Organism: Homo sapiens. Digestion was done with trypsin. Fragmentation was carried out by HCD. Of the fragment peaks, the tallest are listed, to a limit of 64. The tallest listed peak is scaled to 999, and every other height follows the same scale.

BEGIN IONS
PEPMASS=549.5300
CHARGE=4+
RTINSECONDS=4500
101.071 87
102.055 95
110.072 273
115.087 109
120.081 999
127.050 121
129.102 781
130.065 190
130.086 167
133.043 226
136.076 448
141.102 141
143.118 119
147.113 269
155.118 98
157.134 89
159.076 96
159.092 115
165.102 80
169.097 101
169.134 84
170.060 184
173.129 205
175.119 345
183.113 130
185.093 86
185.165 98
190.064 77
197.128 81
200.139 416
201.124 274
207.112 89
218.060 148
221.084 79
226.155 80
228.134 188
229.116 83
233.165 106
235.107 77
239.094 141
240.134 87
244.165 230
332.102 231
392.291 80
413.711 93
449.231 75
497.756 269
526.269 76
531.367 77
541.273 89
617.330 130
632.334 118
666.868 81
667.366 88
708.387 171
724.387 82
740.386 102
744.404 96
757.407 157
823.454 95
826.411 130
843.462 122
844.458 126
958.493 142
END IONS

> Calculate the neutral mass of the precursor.
Subtract 1.00728 from the m/z and multiply the result by 4: 2194.091 Da.

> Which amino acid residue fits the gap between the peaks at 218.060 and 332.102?
The two peaks differ by 114.042; this matches asparagine (N), residue mass 114.043.

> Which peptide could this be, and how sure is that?
C(+57.02)GNIASIM(+15.99)VFKDVNTREPK
Confidence: firm

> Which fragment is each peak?
immonium E at 102.055; immonium F at 120.081; y1-H2O at 129.102; y1-NH3 at 130.086; a1 at 133.043; y1 at 147.113; a2 at 190.064; b2 at 218.060; y2-H2O at 226.155; y2 at 244.165; b3 at 332.102; y10++ at 617.330; y11++ at 666.868; y11++ M+1 at 667.366; y12-CH4SO++ at 708.387; y12++ at 740.386; y6 at 744.404; y7 at 843.462; y7 M+1 at 844.458; y8 at 958.493

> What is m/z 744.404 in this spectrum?
Ion y6 is the peak at m/z 744.404: the last 6 residues (NTREPK), charge 1+.

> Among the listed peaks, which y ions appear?
y1, y2, y6, y7, y8, y10, y11 and y12.

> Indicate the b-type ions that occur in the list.
b2 and b3.